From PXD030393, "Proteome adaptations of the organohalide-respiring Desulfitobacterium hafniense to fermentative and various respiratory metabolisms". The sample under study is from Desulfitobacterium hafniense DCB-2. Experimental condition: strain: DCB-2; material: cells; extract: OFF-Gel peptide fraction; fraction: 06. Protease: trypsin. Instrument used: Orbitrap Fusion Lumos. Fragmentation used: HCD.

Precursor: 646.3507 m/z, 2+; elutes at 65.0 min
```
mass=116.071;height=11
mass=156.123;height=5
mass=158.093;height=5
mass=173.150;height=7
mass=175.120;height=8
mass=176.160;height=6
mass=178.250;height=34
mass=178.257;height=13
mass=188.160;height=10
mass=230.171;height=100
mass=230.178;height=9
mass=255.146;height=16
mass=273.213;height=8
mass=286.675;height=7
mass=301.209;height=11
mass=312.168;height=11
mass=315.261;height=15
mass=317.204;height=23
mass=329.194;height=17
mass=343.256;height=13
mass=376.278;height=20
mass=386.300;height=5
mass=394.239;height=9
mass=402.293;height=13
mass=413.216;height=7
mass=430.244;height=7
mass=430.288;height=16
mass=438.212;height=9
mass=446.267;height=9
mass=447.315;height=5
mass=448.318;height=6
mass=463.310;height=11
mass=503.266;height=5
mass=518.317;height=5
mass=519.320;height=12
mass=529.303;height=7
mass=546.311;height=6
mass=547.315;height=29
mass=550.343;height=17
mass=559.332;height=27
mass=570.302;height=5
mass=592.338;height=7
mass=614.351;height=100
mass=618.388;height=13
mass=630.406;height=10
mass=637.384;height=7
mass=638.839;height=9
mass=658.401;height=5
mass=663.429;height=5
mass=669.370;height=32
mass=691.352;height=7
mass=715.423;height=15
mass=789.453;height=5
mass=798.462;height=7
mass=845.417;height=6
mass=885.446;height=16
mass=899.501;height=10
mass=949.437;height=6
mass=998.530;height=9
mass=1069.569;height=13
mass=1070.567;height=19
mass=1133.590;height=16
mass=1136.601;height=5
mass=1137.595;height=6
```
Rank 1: (tmt)-ITDVGM(ox)TGPR (0.99)
Molecular formula: C51[13C]4H95N14[15N]O18S; Monoisotopic mass: 1290.6805 Da; Mass error: +4.9 ppm; Backbone bonds with an ion: 7 of 9; Protein: Metallophosphoesterase (Dhaf_3102, B8G064); Protein's organism: Desulfitobacterium hafniense; Termini: one end was not made by the enzyme; Residues the ladder does not order: T2-D3, G8-P9
Fragment assignments:
158.093: y(1)-17
175.120: y(1)
230.171: cleaved tag
255.146: y(2)-17
312.168: y(3)-17
315.261: a(1)
329.194: y(3)
343.256: b(1)
413.216: y(4)-17
430.244: y(4)
559.332: b(3)
570.302: y(6)-64
614.351: parent-64^2+
630.406: a(4)
658.401: b(4)
669.370: y(7)-64
715.423: b(5)
798.462: b(6)-64
885.446: y(9)-64
949.437: y(9)